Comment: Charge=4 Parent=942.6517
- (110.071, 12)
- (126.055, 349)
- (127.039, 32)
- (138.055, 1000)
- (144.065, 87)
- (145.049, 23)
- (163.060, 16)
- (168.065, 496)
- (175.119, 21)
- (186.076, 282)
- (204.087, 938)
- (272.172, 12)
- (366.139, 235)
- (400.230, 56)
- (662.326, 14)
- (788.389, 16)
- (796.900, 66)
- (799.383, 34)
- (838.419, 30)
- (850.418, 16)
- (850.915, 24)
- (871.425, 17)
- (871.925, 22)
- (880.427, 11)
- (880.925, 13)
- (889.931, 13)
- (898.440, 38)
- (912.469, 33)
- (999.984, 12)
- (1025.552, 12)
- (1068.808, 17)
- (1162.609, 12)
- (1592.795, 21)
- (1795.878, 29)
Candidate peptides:
* NSTQHIIHFDQPR plus an N-glycan near 2175 Da; its composition is open, probability 90%
Observed mass: 3766.578 Da
Labelled peaks: Imm-H = 110.071, HexNAc fragment = 138.055, HexNAc fragment = 144.065, HexNAc-2H2O = 168.065, y1 = 175.119, HexNAc-H2O = 186.076, HexNAc = 204.087, y2 = 272.172, HexHexNAc = 366.139, y3 = 400.230, y5 = 662.326, Y0 2+ = 796.900, y6 = 799.383, Y1 2+ = 898.440, y7 = 912.469, Y2 2+ = 999.984, y8 = 1025.552, y9 = 1162.609, Y0 = 1592.795, Y1 = 1795.878

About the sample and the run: Source species: Mus musculus. Experimental condition: material: kidney. Protease used: trypsin. Instrument for these spectra: LTQ Orbitrap Velos.